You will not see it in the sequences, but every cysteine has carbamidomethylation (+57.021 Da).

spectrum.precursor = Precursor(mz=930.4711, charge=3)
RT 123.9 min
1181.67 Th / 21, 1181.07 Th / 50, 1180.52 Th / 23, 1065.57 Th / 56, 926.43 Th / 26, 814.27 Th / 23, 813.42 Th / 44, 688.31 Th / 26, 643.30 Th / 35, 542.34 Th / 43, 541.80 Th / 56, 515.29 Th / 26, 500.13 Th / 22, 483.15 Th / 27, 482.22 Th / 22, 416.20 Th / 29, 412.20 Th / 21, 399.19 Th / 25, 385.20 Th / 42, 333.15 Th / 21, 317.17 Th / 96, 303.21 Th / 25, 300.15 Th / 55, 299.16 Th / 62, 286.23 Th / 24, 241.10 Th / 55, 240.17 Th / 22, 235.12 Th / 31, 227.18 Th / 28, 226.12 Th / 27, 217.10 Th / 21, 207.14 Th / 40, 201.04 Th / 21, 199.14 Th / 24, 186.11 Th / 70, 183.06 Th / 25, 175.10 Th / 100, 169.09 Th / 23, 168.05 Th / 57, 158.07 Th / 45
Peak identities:
  175.10 y1 +R
  303.21 y2 +Q
  416.20 y3 +L
  515.29 y4 +V
  643.30 y5 +Q
  813.42 y7 +GI
  926.43 y8 +I
  541.80 y9 2+ +R
  1181.07 y20 2+
  186.11 b2 +QG
  317.17 b3 +M
  399.19 y3-NH3
  168.05 b2-H2O
  412.20 b4-H2O
  500.13 b5-NH3
  158.07 a2
  814.27 y7 isotope
Assignment: QGMISFTQQNEQEADRIGIQVLQR
Chance of being right: 0.90
Not ruled out: none in contention
Chemical formula: C117H193N37O40S
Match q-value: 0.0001
From protein: Beta-barrel assembly-enhancing protease (bepA, Q8XAD2)
Position in protein: 191-214
Protein's organism: Escherichia coli
Neutral mass: 2788.391 Da
Residues whose order the peaks leave open: Q1-G2, S5-D15, G18-I19

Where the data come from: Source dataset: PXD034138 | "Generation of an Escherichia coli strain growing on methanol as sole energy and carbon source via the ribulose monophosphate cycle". Sample species: Escherichia coli. Digestion: trypsin. Spectra were acquired on Orbitrap Fusion Lumos. Expect fragment mass errors of up to 0.5 m/z.